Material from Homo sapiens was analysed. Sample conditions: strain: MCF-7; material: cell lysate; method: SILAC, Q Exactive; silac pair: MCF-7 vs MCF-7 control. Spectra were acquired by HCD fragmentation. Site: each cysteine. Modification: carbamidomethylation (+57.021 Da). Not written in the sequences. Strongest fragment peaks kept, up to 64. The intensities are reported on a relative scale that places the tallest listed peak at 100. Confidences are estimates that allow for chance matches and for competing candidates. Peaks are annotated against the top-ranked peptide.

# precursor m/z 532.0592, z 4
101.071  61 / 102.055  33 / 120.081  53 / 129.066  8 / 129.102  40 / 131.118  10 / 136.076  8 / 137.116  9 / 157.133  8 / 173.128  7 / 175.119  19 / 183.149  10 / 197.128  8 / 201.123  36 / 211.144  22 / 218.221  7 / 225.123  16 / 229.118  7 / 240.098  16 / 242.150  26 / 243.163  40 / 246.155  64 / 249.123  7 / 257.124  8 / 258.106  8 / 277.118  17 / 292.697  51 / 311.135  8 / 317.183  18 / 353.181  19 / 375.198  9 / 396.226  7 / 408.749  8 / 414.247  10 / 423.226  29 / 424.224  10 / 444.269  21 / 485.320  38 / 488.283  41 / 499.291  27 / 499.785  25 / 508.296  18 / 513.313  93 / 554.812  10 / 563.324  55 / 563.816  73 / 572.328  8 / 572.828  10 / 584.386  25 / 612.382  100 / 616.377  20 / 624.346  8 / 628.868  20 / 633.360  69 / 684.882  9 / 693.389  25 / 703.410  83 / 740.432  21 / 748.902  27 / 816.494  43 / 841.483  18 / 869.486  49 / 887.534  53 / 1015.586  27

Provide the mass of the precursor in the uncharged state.
In daltons, 2124.208, from (m/z − 1.00728) × 4.

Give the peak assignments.
y1 +R: 175.12
y2 +A: 246.16
y3 +E: 375.20
y4 +L: 488.28
y5 +K: 616.38
y6 +S: 703.41
y7 +I: 816.49
y7++: 408.75
y8 +A: 887.53
y8++: 444.27
y9 +Q: 1015.59
y9++: 508.30
y10++ +Q: 572.33
y11++ +L: 628.87
y12++ +E: 693.39
b2 +SL: 201.12
b4 +RG: 414.25
b5 +V: 513.31
b6 +V: 612.38
b7 +Q: 740.43
b8 +E: 869.49
y9-H2O++: 499.29
y9-NH3++: 499.79
y10-H2O++: 563.32
y10-NH3++: 563.82
y12-NH3++: 684.88
y13-NH3++: 748.90
a2: 173.13
a5: 485.32
a6: 584.39
a8: 841.48
internal QE-H2O: 240.10
internal LQ: 242.15
internal QQ: 257.12
internal QE: 258.11
immonium Q: 101.07
immonium E: 102.06
y10++ iso1: 572.83

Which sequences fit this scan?
SLRGVVQELQQAISKLEAR (very strong)

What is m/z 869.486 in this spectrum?
The peak at m/z 869.486 is b8: the first 8 residues (SLRGVVQE), charge 1+.

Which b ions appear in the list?
b2, b4, b5, b6, b7 and b8.